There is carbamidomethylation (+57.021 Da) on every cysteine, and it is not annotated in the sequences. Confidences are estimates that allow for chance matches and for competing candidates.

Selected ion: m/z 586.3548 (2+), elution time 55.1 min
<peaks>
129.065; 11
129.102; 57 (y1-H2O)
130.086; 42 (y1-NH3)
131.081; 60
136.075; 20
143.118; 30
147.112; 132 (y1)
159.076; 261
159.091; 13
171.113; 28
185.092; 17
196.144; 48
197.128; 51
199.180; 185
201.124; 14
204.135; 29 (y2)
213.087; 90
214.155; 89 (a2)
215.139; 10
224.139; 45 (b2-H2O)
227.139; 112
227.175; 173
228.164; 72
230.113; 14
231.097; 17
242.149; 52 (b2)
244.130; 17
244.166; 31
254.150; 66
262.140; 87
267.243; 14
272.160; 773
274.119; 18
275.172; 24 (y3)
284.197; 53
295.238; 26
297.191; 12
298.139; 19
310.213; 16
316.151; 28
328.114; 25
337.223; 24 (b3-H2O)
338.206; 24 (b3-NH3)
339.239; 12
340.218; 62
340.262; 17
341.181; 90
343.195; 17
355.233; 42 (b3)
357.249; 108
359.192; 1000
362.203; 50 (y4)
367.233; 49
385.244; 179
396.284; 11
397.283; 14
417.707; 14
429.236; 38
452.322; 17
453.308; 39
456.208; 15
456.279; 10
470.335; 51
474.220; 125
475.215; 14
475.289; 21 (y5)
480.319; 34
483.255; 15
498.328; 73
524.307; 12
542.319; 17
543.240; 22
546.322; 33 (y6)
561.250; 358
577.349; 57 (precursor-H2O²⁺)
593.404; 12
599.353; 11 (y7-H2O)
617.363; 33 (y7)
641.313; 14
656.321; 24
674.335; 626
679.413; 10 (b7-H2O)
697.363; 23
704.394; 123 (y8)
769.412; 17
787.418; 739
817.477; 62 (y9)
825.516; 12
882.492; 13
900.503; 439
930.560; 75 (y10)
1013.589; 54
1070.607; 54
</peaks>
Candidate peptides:
1. QLLLSAALSAGK (confidence 0.90)
Mods: none | Cleavages seen: 10 of 11 | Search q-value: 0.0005 | From protein: Chitinase-3-like protein 1 (CHI3L1, P36222) | Organism: Homo sapiens | Order not shown by the fragments: Q1-L2

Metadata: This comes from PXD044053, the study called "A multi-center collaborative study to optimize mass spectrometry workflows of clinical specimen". The sample material stems from Homo sapiens. enzyme=trypsin. The fragments were produced by HCD.